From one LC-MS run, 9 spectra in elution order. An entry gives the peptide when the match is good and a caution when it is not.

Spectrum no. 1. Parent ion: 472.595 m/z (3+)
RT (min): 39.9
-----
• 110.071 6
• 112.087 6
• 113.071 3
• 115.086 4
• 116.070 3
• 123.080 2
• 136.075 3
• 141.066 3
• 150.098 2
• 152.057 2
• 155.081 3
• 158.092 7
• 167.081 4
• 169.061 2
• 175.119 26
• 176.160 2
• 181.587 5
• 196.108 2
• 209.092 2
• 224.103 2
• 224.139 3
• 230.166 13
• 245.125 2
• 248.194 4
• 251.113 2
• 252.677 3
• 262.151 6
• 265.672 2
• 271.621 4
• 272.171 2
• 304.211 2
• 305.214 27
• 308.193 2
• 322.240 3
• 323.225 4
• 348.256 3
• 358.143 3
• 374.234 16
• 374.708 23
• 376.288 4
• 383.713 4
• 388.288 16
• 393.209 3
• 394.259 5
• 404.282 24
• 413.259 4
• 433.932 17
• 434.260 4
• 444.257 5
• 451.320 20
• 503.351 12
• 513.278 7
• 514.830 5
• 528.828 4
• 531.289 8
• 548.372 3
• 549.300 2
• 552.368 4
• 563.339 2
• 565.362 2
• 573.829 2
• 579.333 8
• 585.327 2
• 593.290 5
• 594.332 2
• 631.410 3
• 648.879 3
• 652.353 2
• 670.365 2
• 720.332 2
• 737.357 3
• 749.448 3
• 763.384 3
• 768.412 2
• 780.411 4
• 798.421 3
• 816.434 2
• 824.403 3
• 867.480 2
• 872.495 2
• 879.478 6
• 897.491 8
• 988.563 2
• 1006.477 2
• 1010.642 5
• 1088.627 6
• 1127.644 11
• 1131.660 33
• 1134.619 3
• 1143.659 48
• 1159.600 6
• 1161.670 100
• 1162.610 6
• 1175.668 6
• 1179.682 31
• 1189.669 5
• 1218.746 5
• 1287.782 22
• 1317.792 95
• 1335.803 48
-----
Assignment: [TMTpro]-VVQRSS[Phospho]LSR
ID confidence: 0.75
Close rivals: [TMTpro]-VVQRS[Phospho]SLSR 0.25
The doubt is over which residue is modified.
Matched peaks (top candidate):
m/z 112.087: imm R-NH3
m/z 158.092: y1-NH3
m/z 175.119: y1
m/z 245.125: y2-NH3
m/z 262.151: y2
m/z 271.621: y4++
m/z 305.214: intact tag
m/z 376.288: a1
m/z 394.259: b4++
m/z 404.282: b1
m/z 444.257: y4-H3PO4
m/z 503.351: b2
m/z 528.828: b7-H3PO4++
m/z 531.289: y5-H3PO4
m/z 631.410: b3

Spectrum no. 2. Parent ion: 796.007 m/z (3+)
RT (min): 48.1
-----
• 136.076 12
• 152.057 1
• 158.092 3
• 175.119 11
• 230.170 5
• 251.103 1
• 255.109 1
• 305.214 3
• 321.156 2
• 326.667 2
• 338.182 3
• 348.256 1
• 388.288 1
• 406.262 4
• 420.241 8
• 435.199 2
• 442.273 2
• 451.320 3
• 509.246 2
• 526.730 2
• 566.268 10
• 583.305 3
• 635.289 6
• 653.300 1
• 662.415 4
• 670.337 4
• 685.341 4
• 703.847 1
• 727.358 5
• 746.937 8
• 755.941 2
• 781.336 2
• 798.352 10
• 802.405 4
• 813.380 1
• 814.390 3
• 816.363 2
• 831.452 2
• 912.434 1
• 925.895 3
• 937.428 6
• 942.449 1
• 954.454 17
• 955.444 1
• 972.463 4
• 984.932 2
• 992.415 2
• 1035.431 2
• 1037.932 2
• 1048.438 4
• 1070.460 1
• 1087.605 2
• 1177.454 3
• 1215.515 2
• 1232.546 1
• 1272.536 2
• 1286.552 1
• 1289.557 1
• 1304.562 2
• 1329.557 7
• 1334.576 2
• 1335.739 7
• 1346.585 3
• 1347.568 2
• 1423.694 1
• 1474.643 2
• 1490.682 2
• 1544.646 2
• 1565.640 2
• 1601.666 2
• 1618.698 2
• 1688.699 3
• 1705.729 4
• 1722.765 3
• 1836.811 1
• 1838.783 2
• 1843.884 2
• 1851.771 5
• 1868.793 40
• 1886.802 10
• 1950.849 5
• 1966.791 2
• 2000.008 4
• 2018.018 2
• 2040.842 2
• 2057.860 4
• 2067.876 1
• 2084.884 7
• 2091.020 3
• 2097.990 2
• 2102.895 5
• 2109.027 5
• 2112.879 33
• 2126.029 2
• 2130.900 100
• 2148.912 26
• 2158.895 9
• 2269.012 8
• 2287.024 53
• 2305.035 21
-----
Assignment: [TMTpro]-DYSGSQGGYDRYS[Phospho]GGNYR
ID confidence: 0.95
Close rivals: [TMTpro]-DYSGS[Phospho]QGGYDRYSGGNYR 0.05
The doubt is over which residue is modified.
Monoisotopic mass: 2384.9984 Da
Bond coverage: 12 of 17
Matched peaks (top candidate):
m/z 136.076: imm Y
m/z 158.092: y1-NH3
m/z 175.119: y1
m/z 305.214: intact tag
m/z 321.156: y2-NH3
m/z 338.182: y2
m/z 420.241: b1
m/z 435.199: y3-NH3
m/z 509.246: y4
m/z 566.268: y5
m/z 583.305: b2
m/z 635.289: y6-H3PO4
m/z 670.337: b3
m/z 727.358: b4
m/z 781.336: y14-H3PO4++
m/z 798.352: y7-H3PO4
m/z 814.390: b5
m/z 942.449: b6
m/z 954.454: y8-H3PO4
m/z 1232.546: y10-H3PO4
m/z 1289.557: y11-H3PO4
m/z 1334.576: b10
m/z 1346.585: y12-H3PO4
m/z 1474.643: y13-H3PO4
m/z 1490.682: b11
m/z 1618.698: y15-H3PO4
m/z 1705.729: y16-H3PO4
m/z 1722.765: b13-H3PO4
m/z 1836.811: b15-H3PO4
m/z 1868.793: y17-H3PO4
m/z 1950.849: b16-H3PO4

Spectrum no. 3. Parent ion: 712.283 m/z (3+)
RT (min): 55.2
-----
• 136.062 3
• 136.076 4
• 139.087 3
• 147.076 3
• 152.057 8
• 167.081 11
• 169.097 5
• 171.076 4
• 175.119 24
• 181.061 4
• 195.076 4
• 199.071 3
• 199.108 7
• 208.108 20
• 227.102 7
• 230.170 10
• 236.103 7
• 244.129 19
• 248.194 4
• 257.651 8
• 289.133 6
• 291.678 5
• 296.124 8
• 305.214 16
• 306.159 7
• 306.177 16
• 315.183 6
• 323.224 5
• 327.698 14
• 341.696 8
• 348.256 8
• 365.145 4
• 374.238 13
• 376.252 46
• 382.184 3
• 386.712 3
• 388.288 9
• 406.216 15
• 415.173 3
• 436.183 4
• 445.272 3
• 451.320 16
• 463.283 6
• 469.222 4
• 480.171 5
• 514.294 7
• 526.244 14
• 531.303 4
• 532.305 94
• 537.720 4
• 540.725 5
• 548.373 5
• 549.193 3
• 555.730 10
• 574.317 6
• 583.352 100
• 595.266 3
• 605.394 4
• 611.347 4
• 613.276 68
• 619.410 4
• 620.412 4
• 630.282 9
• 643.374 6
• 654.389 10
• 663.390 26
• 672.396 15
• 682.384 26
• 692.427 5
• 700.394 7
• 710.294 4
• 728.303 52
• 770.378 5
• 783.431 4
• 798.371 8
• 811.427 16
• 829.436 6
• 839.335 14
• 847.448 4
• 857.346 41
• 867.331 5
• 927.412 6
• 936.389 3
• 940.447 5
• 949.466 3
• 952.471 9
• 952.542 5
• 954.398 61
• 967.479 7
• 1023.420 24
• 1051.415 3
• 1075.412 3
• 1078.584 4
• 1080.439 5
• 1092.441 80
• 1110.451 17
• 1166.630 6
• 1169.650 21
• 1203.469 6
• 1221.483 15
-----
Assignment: [TMTpro]-ASS[Phospho]PAESS[Phospho]PEDSGYMR
ID confidence: 0.95
Monoisotopic mass: 2133.8288 Da
Bond coverage: 13 of 15
Matched peaks:
m/z 136.076: imm Y
m/z 169.097: internal-PA
m/z 175.119: y1
m/z 199.108: internal-PE-CO
m/z 227.102: internal-PE
m/z 289.133: y2-NH3
m/z 305.214: intact tag
m/z 306.159: y2
m/z 348.256: a1
m/z 376.252: b1
m/z 445.272: b2-H2O
m/z 463.283: b2
m/z 469.222: y3
m/z 526.244: y4
m/z 532.305: b3-H3PO4
m/z 555.730: y10-H3PO4++
m/z 595.266: y5-H2O
m/z 613.276: y5
m/z 630.282: b3
m/z 700.394: b5-H3PO4
m/z 710.294: y6-H2O
m/z 728.303: y6
m/z 770.378: a5
m/z 798.371: b5
m/z 829.436: b6-H3PO4
m/z 839.335: y7-H2O
m/z 857.346: y7
m/z 927.412: b6
m/z 936.389: y8-H2O
m/z 954.398: y8
m/z 1023.420: y9-H3PO4
m/z 1110.451: y10-H3PO4

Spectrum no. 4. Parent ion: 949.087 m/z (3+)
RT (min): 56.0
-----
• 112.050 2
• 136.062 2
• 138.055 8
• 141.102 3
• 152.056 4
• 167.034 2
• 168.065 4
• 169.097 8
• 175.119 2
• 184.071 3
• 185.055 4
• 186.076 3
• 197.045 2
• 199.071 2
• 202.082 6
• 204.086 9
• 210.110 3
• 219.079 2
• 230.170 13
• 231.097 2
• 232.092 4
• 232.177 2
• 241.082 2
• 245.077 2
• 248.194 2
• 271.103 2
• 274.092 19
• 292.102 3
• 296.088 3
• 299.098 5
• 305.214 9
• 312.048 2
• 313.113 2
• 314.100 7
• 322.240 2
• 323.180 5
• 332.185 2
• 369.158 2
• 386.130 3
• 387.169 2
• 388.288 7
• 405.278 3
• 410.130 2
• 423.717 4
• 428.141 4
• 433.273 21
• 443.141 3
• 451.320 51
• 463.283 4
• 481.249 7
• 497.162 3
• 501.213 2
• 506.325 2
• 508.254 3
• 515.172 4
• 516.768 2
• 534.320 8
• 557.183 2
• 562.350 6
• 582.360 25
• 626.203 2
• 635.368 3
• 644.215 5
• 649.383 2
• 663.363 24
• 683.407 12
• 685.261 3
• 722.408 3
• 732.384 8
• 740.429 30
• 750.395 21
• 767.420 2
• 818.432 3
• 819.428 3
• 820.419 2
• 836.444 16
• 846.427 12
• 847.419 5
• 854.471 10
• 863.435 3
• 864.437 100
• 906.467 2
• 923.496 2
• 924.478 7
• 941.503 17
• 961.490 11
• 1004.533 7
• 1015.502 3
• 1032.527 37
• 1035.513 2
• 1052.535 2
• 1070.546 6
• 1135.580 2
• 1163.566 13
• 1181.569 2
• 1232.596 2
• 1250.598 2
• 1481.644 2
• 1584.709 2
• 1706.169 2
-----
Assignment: [TMTpro]-QTESNPAMSNS[Phospho]DEESNGTMK[TMTpro]
ID confidence: 0.95
Close rivals: [TMTpro]-QTESNPAMS[Phospho]NSDEESNGTMK[TMTpro] 0.05
The doubt is over which residue is modified.
Monoisotopic mass: 2844.2440 Da
Bond coverage: 16 of 19
Matched peaks (top candidate):
m/z 141.102: internal-PA-CO
m/z 169.097: internal-PA
m/z 184.071: internal-SN-H2O
m/z 202.082: internal-SN
m/z 219.079: internal-MS
m/z 231.097: internal-TE
m/z 245.077: internal-DE
m/z 305.214: intact tag
m/z 387.169: internal-PAMS
m/z 405.278: a1
m/z 433.273: b1
m/z 451.320: y1
m/z 501.213: internal-PAMSN
m/z 506.325: a2
m/z 534.320: b2
m/z 582.360: y2
m/z 635.368: a3
m/z 663.363: b3
m/z 683.407: y3
m/z 732.384: b4-H2O
m/z 740.429: y4
m/z 750.395: b4
m/z 836.444: a5
m/z 846.427: b5-H2O
m/z 847.419: b5-NH3
m/z 854.471: y5
m/z 864.437: b5
m/z 923.496: y6-H2O
m/z 924.478: y6-NH3
m/z 941.503: y6
m/z 961.490: b6
m/z 1004.533: a7
m/z 1015.502: b7-NH3
m/z 1032.527: b7
m/z 1052.535: y7-H2O
m/z 1070.546: y7
m/z 1135.580: a8
m/z 1163.566: b8
m/z 1181.569: y8-H2O
m/z 1232.596: b9-H2O
m/z 1250.598: b9
m/z 1584.709: y12-H3PO4

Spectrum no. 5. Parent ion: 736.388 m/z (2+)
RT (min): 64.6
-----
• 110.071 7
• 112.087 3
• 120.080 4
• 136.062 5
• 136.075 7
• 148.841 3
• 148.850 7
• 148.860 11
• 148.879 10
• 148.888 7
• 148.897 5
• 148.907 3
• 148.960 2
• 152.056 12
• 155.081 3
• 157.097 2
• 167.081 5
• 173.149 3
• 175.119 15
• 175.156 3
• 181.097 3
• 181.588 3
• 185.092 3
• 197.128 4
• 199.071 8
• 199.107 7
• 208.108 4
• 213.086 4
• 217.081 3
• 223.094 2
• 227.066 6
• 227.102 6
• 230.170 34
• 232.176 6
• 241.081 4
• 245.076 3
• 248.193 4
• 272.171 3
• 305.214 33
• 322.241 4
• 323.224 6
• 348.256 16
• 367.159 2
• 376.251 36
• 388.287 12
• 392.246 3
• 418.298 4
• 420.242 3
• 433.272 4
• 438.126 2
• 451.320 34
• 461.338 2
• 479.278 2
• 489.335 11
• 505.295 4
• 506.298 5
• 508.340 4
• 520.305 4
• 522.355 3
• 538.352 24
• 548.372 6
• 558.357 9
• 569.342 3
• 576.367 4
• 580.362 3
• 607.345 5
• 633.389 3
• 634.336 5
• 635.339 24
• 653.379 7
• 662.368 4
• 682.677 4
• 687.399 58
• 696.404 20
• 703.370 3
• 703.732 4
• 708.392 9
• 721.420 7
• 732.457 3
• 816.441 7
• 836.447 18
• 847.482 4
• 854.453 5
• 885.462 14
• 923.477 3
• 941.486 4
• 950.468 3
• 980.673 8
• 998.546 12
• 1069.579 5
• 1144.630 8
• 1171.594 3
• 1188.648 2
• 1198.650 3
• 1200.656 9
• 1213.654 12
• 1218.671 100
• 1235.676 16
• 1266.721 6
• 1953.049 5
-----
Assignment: [TMTpro]-AIS[Phospho]YDSK[TMTpro]
ID confidence: 0.99
Monoisotopic mass: 1470.7617 Da
Bond coverage: 6 of 6
Matched peaks:
m/z 136.075: imm Y
m/z 305.214: intact tag
m/z 348.256: a1
m/z 376.251: b1
m/z 451.320: y1
m/z 461.338: a2
m/z 489.335: b2
m/z 538.352: y2
m/z 558.357: b3-H3PO4
m/z 653.379: y3
m/z 687.399: precursor-H3PO4++
m/z 721.420: b4-H3PO4
m/z 816.441: y4
m/z 836.447: b5-H3PO4
m/z 885.462: y5-H3PO4
m/z 923.477: b6-H3PO4
m/z 998.546: y6-H3PO4

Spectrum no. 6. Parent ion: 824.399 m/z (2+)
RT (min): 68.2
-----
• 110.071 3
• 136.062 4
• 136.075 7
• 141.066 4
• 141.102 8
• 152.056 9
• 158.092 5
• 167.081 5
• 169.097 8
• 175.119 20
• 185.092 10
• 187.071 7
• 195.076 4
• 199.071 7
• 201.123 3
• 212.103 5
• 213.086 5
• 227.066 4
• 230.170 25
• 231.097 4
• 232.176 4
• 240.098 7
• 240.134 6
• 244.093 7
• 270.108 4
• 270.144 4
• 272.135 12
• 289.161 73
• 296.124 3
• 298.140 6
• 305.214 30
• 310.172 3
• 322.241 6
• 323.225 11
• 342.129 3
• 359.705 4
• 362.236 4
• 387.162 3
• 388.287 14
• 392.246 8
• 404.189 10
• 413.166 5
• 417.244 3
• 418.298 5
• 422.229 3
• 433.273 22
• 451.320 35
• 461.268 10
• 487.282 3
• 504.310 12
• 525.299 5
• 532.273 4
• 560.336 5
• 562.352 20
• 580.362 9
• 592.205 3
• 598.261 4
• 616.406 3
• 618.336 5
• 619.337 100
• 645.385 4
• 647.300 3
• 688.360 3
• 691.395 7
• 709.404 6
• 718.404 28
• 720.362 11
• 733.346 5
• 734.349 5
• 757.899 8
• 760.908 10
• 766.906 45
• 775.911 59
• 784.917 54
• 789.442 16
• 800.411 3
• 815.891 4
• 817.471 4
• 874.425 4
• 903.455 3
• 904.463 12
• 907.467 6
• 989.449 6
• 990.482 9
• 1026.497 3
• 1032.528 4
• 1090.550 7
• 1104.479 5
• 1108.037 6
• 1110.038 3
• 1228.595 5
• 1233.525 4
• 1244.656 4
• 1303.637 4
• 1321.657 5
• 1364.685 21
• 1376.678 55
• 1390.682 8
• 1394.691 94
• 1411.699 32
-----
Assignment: [TMTpro]-SS[Phospho]VSGISLEDNR
ID confidence: 0.85
Monoisotopic mass: 1646.7837 Da
Bond coverage: 7 of 11
Matched peaks:
m/z 158.092: y1-NH3
m/z 175.119: y1
m/z 272.135: y2-NH3
m/z 289.161: y2
m/z 305.214: intact tag
m/z 387.162: y3-NH3
m/z 392.246: b1
m/z 404.189: y3
m/z 461.268: b2-H3PO4
m/z 560.336: b3-H3PO4
m/z 733.346: y6
m/z 815.891: precursor-NH3++
m/z 817.471: b6-H3PO4
m/z 903.455: y8
m/z 990.482: y9

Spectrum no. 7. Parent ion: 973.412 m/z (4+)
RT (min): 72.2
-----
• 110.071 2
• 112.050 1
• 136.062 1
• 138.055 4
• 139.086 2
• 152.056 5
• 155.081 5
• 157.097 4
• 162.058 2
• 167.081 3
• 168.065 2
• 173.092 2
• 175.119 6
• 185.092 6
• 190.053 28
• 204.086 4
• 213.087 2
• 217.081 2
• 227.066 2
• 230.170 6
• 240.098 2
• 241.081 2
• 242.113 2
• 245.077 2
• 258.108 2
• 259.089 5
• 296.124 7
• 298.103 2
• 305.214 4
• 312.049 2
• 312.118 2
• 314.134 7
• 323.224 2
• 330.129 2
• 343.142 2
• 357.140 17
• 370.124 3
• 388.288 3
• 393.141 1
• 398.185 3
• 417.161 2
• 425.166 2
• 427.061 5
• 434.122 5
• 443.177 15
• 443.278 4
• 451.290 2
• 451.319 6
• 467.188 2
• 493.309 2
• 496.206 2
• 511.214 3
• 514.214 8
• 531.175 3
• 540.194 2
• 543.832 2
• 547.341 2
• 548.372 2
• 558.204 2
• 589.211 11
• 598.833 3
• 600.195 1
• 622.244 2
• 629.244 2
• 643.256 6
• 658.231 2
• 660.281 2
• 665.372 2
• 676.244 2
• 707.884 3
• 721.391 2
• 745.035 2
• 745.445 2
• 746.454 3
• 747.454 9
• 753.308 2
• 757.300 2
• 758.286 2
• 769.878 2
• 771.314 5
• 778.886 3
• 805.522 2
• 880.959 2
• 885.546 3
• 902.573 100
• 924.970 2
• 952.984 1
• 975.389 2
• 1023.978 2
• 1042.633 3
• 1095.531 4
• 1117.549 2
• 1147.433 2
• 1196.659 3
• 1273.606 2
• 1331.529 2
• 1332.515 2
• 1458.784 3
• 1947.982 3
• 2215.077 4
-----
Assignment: [Acetyl]-M[Oxidation]EDPSEEAEQPSGDPGMGMDSVEAGDTT[Phospho]PPTK[TMTpro]R
ID confidence: 0.85
Monoisotopic mass: 3889.6178 Da
Bond coverage: 7 of 32
Matched peaks:
m/z 162.058: a1
m/z 175.119: y1
m/z 190.053: b1
m/z 240.098: internal-EAG-H2O
m/z 242.113: internal-PSG
m/z 258.108: internal-EAG
m/z 296.124: internal-PSE-H2O
m/z 305.214: intact tag
m/z 312.118: internal-EEA-H2O
m/z 314.134: internal-PSE
m/z 330.129: internal-EEA
m/z 343.142: internal-PGMG
m/z 357.140: internal-PSGD
m/z 370.124: b3-CH4SO
m/z 417.161: internal-SEEA
m/z 434.122: b3
m/z 443.177: internal-PSEE
m/z 443.278: y5-NH3++
m/z 493.309: y6-H3PO4++
m/z 511.214: internal-PSGDPG
m/z 514.214: internal-PSEEA
m/z 531.175: b4
m/z 543.832: y7-H3PO4++
m/z 589.211: internal-PGMGMD
m/z 600.195: b5-H2O
m/z 643.256: internal-PSEEAE
m/z 665.372: y10-H3PO4++
m/z 769.878: y11-H2O++
m/z 778.886: y11++
m/z 805.522: y4
m/z 885.546: y5-NH3
m/z 902.573: y5
m/z 1458.784: y11-H3PO4
m/z 1947.982: y16-H3PO4

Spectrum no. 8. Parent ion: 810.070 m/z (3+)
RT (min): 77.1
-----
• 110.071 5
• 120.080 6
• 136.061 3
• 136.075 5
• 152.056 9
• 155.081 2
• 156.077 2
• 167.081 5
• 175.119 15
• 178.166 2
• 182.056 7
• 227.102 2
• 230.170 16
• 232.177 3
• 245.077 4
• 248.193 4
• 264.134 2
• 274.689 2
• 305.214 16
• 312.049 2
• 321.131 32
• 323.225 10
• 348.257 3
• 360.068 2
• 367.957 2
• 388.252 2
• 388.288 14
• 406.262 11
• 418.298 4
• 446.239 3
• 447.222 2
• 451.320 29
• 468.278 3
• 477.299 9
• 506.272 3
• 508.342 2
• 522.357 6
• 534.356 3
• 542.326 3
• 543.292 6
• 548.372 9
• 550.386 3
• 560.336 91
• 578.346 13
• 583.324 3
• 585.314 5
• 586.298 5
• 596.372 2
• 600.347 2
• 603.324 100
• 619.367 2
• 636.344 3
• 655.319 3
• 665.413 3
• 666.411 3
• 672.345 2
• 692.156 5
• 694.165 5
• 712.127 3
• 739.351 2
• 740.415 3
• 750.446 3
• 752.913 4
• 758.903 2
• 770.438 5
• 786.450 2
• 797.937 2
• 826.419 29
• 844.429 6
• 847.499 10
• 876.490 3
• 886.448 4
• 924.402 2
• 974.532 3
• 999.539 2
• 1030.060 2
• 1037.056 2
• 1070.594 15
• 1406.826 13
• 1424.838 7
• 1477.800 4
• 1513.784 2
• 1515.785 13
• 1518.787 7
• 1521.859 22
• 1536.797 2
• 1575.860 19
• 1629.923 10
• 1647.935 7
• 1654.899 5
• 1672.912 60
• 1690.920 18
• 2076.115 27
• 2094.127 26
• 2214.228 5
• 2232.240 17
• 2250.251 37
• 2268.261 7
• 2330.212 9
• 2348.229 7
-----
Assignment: [TMTpro]-TAT[Phospho]PPGYK[TMTpro]PGS[Phospho]PPSFR
ID confidence: 0.98
Monoisotopic mass: 2427.1886 Da
Bond coverage: 6 of 15
Matched peaks:
m/z 120.080: imm F
m/z 136.075: imm Y
m/z 155.081: internal-PG
m/z 175.119: y1
m/z 305.214: intact tag
m/z 406.262: b1
m/z 477.299: b2
m/z 506.272: y4
m/z 560.336: b3-H3PO4
m/z 585.314: y5-H2O
m/z 586.298: y5-NH3
m/z 596.372: internal-YK[TMTpro]
m/z 603.324: y5
m/z 672.345: y6-H3PO4
m/z 750.446: internal-PGYK[TMTpro]
m/z 752.913: b8++
m/z 826.419: y8-H3PO4
m/z 847.499: internal-PPGYK[TMTpro]
m/z 924.402: y8
m/z 974.532: b7-H3PO4
m/z 1406.826: b8-H3PO4
m/z 1575.860: y12-H3PO4
m/z 1672.912: y13-H3PO4

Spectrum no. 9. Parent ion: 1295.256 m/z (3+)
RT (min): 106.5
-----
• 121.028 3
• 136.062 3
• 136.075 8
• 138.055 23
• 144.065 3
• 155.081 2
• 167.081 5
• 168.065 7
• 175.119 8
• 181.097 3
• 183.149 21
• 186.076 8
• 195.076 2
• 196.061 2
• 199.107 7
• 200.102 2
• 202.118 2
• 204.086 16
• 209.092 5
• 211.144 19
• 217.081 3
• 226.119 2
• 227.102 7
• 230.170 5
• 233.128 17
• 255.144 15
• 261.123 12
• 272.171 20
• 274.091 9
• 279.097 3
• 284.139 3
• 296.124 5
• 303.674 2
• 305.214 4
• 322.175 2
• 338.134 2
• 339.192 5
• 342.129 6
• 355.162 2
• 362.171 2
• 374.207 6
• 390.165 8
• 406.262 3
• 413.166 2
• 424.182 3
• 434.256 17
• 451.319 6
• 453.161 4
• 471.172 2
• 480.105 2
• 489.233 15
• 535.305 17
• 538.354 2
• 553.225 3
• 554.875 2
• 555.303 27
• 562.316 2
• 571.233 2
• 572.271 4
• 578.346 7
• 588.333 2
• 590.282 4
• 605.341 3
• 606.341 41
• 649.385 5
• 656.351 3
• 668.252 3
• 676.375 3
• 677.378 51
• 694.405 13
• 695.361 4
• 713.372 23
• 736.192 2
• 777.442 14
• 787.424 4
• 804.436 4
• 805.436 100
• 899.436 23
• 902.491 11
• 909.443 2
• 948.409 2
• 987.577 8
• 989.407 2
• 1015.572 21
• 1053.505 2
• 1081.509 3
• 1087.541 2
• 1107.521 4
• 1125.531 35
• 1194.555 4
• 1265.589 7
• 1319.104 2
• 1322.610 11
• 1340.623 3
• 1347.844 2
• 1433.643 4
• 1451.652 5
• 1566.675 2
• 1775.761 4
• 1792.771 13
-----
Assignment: [TMTpro]-ETAAQPLPLYDTPYEPEDEGAS[Phospho]PEGEGTPWPR
ID confidence: 0.99
Monoisotopic mass: 3882.7474 Da
Bond coverage: 14 of 31
Matched peaks:
m/z 136.075: imm Y
m/z 175.119: y1
m/z 181.097: internal-TP-H2O
m/z 183.149: internal-PL-CO
m/z 199.107: internal-TP
m/z 200.102: internal-AQ
m/z 209.092: internal-EP-H2O
m/z 211.144: internal-PL
m/z 217.081: internal-DT
m/z 226.119: internal-QP
m/z 227.102: internal-EP
m/z 233.128: internal-PY-CO
m/z 255.144: y2-NH3
m/z 261.123: internal-PY
m/z 272.171: y2
m/z 279.097: internal-YD
m/z 284.139: internal-PW
m/z 305.214: intact tag
m/z 342.129: internal-PED
m/z 362.171: internal-TPY
m/z 374.207: internal-PLY
m/z 390.165: internal-PYE
m/z 406.262: a1
m/z 413.166: internal-PEGE
m/z 434.256: b1
m/z 471.172: internal-EPED
m/z 489.233: internal-PLYD
m/z 535.305: b2
m/z 555.303: y4
m/z 571.233: internal-PEGEGT
m/z 578.346: a3
m/z 588.333: b3-H2O
m/z 590.282: internal-PLYDT
m/z 606.341: b3
m/z 649.385: a4
m/z 656.351: y5
m/z 677.378: b4
m/z 695.361: y6-H2O
m/z 713.372: y6
m/z 777.442: a5
m/z 787.424: b5-H2O
m/z 805.436: b5
m/z 899.436: y8
m/z 902.491: b6
m/z 987.577: a7
m/z 1015.572: b7
m/z 1107.521: y10-H2O
m/z 1125.531: y10
m/z 1194.555: y11-H3PO4
m/z 1265.589: y12-H3PO4
m/z 1322.610: y13-H3PO4
m/z 1451.652: y14-H3PO4
m/z 1566.675: y15-H3PO4
m/z 1792.771: y17-H3PO4

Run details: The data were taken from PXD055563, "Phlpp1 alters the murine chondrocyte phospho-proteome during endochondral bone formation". The specimen is from Mus musculus. Sample details: material: chondrocytes; extract: phosphopeptide enriched (Fe-NTA); fraction: 10. Cleavage enzyme: trypsin. The instrument used was Orbitrap Fusion Lumos.